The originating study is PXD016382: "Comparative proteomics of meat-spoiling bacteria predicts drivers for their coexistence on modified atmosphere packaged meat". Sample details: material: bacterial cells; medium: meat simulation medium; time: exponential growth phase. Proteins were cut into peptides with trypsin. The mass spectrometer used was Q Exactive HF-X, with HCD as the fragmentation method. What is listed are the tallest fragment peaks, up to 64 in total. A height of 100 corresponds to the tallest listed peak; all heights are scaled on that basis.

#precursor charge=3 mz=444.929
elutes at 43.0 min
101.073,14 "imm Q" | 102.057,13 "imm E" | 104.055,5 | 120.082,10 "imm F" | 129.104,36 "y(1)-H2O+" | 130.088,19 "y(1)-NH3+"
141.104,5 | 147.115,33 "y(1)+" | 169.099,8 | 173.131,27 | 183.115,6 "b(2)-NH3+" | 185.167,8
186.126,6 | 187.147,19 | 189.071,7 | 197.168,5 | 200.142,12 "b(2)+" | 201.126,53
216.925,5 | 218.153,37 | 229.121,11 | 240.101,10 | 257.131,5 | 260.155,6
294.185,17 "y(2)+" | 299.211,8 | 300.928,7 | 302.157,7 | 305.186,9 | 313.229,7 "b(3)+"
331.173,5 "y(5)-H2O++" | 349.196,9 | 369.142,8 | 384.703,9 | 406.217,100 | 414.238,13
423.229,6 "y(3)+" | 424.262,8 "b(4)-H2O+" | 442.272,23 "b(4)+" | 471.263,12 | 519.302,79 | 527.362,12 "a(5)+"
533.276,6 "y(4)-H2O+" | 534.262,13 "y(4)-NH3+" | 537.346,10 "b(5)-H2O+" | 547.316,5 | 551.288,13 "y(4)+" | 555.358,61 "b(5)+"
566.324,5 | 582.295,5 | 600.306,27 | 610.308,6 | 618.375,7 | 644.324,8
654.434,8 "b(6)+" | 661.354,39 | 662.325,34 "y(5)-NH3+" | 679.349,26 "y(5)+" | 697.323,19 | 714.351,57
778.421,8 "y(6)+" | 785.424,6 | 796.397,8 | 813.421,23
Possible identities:
1) KALEIVQQEFK: 0.99
Modified residues: none
Matched intensity: 37%
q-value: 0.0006
Protein: Osmoprotectant ABC transporter substrate-binding protein (RAK27_17100, A0AAW9JYI0)
Position in protein: 110-120
Organism: Carnobacterium maltaromaticum
Stretches of unproven order: K1-A2
Another precursor seems to contribute: KGLDGENVLGMAK (3+, m/z 444.58): b(2)+ 186.126, y(2)+ 218.153, b(3)+ 299.211, y(3)+ 349.196, y(4)+ 406.217, b(4)+ 414.238, b(5)+ 471.263, y(5)+ 519.302, b(6)+ 600.306, y(6)+ 618.375, b(7)+ 714.351, b(8)+ 813.421